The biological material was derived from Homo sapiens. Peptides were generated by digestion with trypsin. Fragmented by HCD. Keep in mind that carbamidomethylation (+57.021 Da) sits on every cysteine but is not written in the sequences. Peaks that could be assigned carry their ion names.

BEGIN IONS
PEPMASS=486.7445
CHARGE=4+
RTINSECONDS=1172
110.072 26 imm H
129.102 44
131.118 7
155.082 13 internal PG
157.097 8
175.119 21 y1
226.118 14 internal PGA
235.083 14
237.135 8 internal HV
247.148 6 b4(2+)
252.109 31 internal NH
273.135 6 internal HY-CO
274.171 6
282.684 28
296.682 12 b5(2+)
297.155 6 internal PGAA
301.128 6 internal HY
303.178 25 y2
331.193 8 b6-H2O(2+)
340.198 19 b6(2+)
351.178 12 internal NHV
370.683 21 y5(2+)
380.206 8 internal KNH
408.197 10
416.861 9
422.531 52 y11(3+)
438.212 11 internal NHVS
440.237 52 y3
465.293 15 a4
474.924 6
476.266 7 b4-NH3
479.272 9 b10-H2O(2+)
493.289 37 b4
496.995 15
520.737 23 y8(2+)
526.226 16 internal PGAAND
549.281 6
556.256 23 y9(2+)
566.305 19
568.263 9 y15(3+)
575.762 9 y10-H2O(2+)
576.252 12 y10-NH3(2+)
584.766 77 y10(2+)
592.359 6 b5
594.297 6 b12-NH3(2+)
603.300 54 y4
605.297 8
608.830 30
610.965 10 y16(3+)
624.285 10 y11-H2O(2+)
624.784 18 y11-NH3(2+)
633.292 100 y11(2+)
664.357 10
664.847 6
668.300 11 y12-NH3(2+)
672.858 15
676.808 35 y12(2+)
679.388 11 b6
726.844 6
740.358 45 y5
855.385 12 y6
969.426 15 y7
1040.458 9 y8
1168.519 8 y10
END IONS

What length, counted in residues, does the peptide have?
Peptide length = 17 residues.

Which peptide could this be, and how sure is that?
  LKNHVSPGAANDHYHQR - high, 99%